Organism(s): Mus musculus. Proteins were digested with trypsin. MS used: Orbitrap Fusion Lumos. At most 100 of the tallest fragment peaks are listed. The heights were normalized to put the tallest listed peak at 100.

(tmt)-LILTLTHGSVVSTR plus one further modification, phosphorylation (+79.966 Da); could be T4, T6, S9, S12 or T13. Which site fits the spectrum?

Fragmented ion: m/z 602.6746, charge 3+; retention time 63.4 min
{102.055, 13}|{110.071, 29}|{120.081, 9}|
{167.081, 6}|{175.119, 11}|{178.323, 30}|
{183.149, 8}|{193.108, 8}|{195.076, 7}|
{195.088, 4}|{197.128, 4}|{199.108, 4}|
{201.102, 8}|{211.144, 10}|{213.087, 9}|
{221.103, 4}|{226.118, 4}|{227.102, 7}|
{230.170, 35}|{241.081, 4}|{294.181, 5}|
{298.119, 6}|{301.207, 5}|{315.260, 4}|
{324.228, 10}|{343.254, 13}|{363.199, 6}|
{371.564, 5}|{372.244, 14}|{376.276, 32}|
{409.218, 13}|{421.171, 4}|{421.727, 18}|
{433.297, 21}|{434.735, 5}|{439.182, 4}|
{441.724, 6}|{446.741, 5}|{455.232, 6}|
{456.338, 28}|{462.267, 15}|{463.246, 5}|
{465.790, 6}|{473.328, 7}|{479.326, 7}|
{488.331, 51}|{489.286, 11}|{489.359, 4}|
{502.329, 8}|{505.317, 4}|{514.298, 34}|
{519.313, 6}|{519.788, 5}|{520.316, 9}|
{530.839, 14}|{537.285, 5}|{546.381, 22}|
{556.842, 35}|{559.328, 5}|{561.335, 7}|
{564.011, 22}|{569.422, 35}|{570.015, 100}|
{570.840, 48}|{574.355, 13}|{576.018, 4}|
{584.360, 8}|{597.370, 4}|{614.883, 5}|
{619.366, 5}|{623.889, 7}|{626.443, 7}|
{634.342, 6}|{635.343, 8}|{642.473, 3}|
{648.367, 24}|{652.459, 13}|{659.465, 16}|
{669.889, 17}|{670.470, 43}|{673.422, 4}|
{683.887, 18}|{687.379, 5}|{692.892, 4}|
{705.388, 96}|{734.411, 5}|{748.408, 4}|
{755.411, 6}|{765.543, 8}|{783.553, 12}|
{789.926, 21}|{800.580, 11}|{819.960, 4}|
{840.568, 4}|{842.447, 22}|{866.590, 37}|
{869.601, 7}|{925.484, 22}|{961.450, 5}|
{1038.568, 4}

b4 at 670.470 and b5 at 783.553: consistent with T6, not with T4. The modification must be on T6, not on S9, to fit y6 at 648.367, y7 at 705.388 and y8 at 842.447. Putting the modification on T6 matches y6 at 648.367, y7 at 705.388 and y8 at 842.447; putting it on S12 does not. The site turns out to be T6: (tmt)-LILTLT(ph)HGSVVSTR.

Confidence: 99%
What each peak is:
| m/z | ion |
|---|---|
| 110.071 | immonium H |
| 175.119 | y1 |
| 195.088 | int HG |
| 230.170 | cleaved tag |
| 315.260 | a1 |
| 343.254 | b1 |
| 363.199 | y3 |
| 421.727 | y8++ |
| 456.338 | b2 |
| 462.267 | y4 |
| 463.246 | y9-H3PO4++ |
| 502.329 | b7-H3PO4++ |
| 519.788 | y10-H3PO4++ |
| 530.839 | b8-H3PO4++ |
| 561.335 | y5 |
| 569.422 | b3 |
| 570.015 | p-H3PO4+++ |
| 574.355 | b9-H3PO4++ |
| 623.889 | b10-H3PO4++ |
| 642.473 | a4 |
| 648.367 | y6 |
| 652.459 | b4-H2O |
| 670.470 | b4 |
| 673.422 | b11-H3PO4++ |
| 687.379 | y7-H2O |
| 705.388 | y7 |
| 765.543 | b5-H2O |
| 783.553 | b5 |
| 842.447 | y8 |
| 866.590 | b6-H3PO4 |
| 925.484 | y9-H3PO4 |
| 1038.568 | y10-H3PO4 |